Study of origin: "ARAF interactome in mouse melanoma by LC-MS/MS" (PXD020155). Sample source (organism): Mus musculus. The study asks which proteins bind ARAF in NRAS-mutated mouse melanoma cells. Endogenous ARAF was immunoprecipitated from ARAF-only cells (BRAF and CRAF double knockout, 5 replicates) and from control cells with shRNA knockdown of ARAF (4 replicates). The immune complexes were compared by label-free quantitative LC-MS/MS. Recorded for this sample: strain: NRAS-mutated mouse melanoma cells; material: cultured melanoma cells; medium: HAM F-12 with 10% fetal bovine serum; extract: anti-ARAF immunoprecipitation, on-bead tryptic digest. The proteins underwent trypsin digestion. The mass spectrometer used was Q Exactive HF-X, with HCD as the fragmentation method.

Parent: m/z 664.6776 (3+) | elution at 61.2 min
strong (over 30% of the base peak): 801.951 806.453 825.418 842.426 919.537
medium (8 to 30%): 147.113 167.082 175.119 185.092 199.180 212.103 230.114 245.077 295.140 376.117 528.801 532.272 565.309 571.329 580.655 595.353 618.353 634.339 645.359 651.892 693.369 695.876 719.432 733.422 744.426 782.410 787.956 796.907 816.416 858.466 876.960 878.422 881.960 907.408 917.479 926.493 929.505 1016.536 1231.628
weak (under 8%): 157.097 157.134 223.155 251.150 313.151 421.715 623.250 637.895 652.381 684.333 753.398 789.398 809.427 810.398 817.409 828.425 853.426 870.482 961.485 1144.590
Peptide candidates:
1. ASALGSDGVRVTMESALTAR (confidence 0.90)
Theoretical neutral mass: 1991.0106 Da; Intensity explained: 28%; Bond coverage: 8 of 19; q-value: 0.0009; Protein: Isoform 3 of Unconventional myosin-Ic (Myo1c, Q9WTI7-3); Residues: 5-24; Residues whose order the peaks leave open: A1-S2, G8-E14, S15-A19
Peak annotations: y1 = 175.119 | y6 = 618.353 | y13++ = 695.876 | y14++ = 753.398 | y15++ = 796.907 | y16++ = 825.418 | y17++ = 881.960 | y18++ = 917.479 | b3 = 230.114 | y9-H2O = 961.485 | y16-H2O++ = 816.416 | b3-H2O = 212.103